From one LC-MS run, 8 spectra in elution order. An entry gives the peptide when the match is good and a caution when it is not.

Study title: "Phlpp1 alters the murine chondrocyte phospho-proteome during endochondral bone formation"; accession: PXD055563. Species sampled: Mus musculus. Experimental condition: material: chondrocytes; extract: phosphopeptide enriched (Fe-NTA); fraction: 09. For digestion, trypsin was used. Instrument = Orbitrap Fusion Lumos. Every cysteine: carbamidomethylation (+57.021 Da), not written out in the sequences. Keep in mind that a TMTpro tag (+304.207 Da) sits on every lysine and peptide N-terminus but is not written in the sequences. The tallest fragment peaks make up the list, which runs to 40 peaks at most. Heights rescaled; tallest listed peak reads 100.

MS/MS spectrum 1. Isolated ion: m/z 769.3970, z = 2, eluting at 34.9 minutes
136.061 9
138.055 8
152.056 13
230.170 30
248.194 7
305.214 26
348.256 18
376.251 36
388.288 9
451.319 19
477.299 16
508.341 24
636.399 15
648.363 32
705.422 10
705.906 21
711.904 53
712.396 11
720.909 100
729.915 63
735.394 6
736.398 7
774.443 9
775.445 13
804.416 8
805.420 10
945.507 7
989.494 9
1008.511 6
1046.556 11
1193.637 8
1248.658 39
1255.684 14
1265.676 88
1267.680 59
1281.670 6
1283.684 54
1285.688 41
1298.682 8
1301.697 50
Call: ATGNSS[+79.9663]QGK
Certainty: almost certain
Measured neutral mass: 1536.779 Da
Order not fixed by the main ion series: G3-N4
Annotated peaks: 376.25 (b1) | 648.36 (b4) | 305.21 (tag ion) | 508.34 (y2) | 451.32 (y1) | 348.26 (a1) | 477.30 (b2) | 636.40 (y3) | 705.42 (y4-H3PO4) | 989.49 (b8-H3PO4) | 804.42 (b6-H3PO4) | 735.39 (b5)

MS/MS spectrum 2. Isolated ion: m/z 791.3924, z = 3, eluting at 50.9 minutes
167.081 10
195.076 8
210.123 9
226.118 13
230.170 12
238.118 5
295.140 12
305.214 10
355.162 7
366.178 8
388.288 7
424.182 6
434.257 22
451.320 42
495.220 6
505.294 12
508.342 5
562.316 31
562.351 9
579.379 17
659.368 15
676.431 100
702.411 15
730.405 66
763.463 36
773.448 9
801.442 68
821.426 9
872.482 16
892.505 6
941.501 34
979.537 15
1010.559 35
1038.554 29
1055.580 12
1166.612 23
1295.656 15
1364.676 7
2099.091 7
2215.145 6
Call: EAGPAAAS[+79.9663]PQESESPQK
Certainty: almost certain
Measured neutral mass: 2371.155 Da
Order not fixed by the main ion series: S8-E11
Annotated peaks: 676.43 (y3) | 801.44 (b6) | 730.41 (b5) | 451.32 (y1) | 763.46 (y4) | 941.50 (b8-H3PO4) | 562.32 (b3) | 1038.55 (b9-H3PO4) | 1166.61 (b10-H3PO4) | 434.26 (b1) | 579.38 (y2) | 872.48 (b7) | 659.37 (b4) | 1295.66 (b11-H3PO4) | 979.54 (y6) | 702.41 (a5) | 226.12 (internal-PQ) | 505.29 (b2) | 305.21 (tag ion) | 773.45 (a6) | 562.35 (y2-NH3) | 355.16 (internal-PQE) | 892.51 (y5)

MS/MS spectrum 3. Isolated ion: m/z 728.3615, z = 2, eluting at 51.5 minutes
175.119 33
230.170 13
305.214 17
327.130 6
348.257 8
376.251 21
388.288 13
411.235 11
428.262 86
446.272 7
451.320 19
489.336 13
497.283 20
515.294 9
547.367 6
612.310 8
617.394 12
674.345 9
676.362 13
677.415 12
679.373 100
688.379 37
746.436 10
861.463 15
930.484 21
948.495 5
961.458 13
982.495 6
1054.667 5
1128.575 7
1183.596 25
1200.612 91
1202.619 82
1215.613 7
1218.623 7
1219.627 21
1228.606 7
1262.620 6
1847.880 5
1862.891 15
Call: ALQEDS[+79.9663]PGVR
Certainty: almost certain
Measured neutral mass: 1454.708 Da
Order not fixed by the main ion series: P7-V9
Annotated peaks: 679.37 (precursor-H3PO4 2+) | 428.26 (y4) | 175.12 (y1) | 376.25 (b1) | 930.48 (b6-H3PO4) | 497.28 (y5-H3PO4) | 305.21 (tag ion) | 861.46 (b5) | 489.34 (b2) | 617.39 (b3) | 411.24 (y4-NH3) | 746.44 (b4) | 612.31 (y6-H3PO4) | 348.26 (a1) | 982.50 (y9-H3PO4)

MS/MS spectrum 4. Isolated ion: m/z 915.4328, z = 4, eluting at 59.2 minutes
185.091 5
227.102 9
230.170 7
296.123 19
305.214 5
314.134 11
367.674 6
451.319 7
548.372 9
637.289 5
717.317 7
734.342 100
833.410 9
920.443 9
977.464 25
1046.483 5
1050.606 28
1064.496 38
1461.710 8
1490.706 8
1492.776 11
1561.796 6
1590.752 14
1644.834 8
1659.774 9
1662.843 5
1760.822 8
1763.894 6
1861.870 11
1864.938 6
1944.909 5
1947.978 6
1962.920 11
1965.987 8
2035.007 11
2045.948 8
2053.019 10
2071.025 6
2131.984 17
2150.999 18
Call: EDKS[+79.9663]PSEESTTTTSPESISGSVPSSGSSGR
Certainty: more likely than not
Runners-up: EDKSPS[+79.9663]EESTTTTSPESISGSVPSSGSSGR (less likely)
The fragments leave the site open.
Measured neutral mass: 3657.702 Da
Annotated peaks (first sequence): 734.34 (y8) | 1064.50 (y12) | 1050.61 (b4-H3PO4) | 977.46 (y11) | 296.12 (internal-PSE-H2O) | 2151.00 (b14-H2O) | 1590.75 (b8) | 1492.78 (b8-H3PO4) | 1962.92 (b12-H2O) | 314.13 (internal-PSE) | 1861.87 (b11-H2O) | 920.44 (y10) | 833.41 (y9) | 227.10 (internal-PE) | 1659.77 (b9-H2O) | 1760.82 (b10-H2O) | 1461.71 (b7) | 1490.71 (y16) | 717.32 (y8-NH3) | 2071.03 (b14-H3PO4) | 367.67 (y8 2+) | 637.29 (y7) | 305.21 (tag ion) | 1046.48 (y12-H2O) | 185.09 (internal-PS)

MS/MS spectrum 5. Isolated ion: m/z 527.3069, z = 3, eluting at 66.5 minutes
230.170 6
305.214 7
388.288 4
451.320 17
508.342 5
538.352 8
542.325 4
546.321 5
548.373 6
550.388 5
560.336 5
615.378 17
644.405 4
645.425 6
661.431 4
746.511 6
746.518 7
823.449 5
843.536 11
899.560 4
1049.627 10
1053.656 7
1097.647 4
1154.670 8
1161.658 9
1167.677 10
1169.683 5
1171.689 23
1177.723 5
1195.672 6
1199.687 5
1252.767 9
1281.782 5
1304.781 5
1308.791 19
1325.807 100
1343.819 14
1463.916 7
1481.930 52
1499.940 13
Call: RLSLS[+79.9663]TSK
Certainty: about even
Runners-up: RLSLST[+79.9663]SK (less likely)
The fragments leave the site open.
Measured neutral mass: 1578.899 Da
Annotated peaks (first sequence): 451.32 (y1) | 843.54 (b5-H3PO4) | 538.35 (y2) | 305.21 (tag ion) | 644.41 (b3-NH3) | 661.43 (b3)

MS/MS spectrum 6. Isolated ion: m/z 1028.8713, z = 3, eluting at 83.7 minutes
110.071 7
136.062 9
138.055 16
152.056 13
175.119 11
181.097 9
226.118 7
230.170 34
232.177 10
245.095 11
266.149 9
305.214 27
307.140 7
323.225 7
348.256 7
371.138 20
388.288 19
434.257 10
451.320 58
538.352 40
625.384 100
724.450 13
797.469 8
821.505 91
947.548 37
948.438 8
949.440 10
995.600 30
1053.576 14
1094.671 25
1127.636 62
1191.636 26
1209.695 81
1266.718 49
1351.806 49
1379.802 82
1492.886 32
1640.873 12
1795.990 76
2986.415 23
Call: EKEVDGLLTSDPM[+15.9949]GS[+79.9663]PVSSK
Certainty: almost certain
Measured neutral mass: 3083.592 Da
Order not fixed by the main ion series: K2-E3, S10-D11, P12-S15
Annotated peaks: 625.38 (y3) | 821.51 (y5) | 1379.80 (b7) | 1209.70 (b5) | 1795.99 (b11) | 451.32 (y1) | 1351.81 (a7) | 1266.72 (b6) | 538.35 (y2) | 947.55 (y7-H3PO4) | 1492.89 (b8) | 995.60 (b3) | 305.21 (tag ion) | 1191.64 (y9-H3PO4) | 1094.67 (b4) | 724.45 (y4) | 245.10 (internal-PM[+15.9949]) | 434.26 (b1) | 797.47 (b9 2+)

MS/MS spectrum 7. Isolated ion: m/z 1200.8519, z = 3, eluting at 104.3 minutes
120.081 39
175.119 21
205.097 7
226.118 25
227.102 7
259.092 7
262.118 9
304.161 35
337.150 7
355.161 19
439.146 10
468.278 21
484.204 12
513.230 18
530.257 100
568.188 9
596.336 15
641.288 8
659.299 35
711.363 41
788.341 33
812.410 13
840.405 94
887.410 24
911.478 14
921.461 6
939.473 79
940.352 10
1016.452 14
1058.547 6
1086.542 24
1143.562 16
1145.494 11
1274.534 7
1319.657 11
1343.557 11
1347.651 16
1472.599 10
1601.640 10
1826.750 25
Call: YQDEVFGGFVTEPQEES[+79.9663]EEEVEEPEER
Certainty: almost certain
Measured neutral mass: 3599.534 Da
Order not fixed by the main ion series: G8-F9, V10-S17, P24-E25
Annotated peaks: 530.26 (y4) | 840.41 (b4) | 939.47 (b5) | 711.36 (b3) | 120.08 (immonium F) | 304.16 (y2) | 659.30 (y5) | 788.34 (y6) | 226.12 (internal-PQ) | 1826.75 (y15-H3PO4) | 1086.54 (b6) | 887.41 (y7) | 468.28 (b1) | 175.12 (y1) | 355.16 (internal-EPQ) | 513.23 (y4-NH3) | 1347.65 (b9) | 1143.56 (b7) | 596.34 (b2) | 911.48 (a5) | 1016.45 (y8) | 812.41 (a4) | 484.20 (internal-EPQE) | 1145.49 (y9) | 1319.66 (a9) | 1343.56 (y11-H3PO4) | 1472.60 (y12-H3PO4) | 1601.64 (y13-H3PO4) | 262.12 (internal-FGG) | 641.29 (y5-H2O) | 227.10 (internal-EP) | 259.09 (internal-EE) | 205.10 (internal-FG) | 337.15 (internal-EPQ-H2O) | 1274.53 (y10) | 921.46 (b5-H2O) | 1058.55 (a6)

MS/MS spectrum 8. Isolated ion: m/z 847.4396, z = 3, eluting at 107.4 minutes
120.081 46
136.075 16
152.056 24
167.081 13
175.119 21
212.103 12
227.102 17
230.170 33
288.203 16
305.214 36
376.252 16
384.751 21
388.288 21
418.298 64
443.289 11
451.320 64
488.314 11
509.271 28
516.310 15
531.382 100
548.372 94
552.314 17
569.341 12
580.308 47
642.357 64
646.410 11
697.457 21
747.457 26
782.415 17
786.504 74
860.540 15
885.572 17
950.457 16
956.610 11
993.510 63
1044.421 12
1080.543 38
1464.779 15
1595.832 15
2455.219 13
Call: LIPSAVATGTFSPNAS[+79.9663]PGAEIR
Certainty: almost certain
Measured neutral mass: 2539.297 Da
Order not fixed by the main ion series: P3-A5, T8-S16, P17-E20
Annotated peaks: 531.38 (b2) | 786.50 (b5) | 418.30 (b1) | 642.36 (y6) | 993.51 (y10-H3PO4) | 120.08 (immonium F) | 1080.54 (y11-H3PO4) | 305.21 (tag ion) | 175.12 (y1) | 697.46 (b4-H2O) | 782.42 (y8-H3PO4) | 885.57 (b6) | 288.20 (y2) | 212.10 (internal-PN) | 956.61 (b7)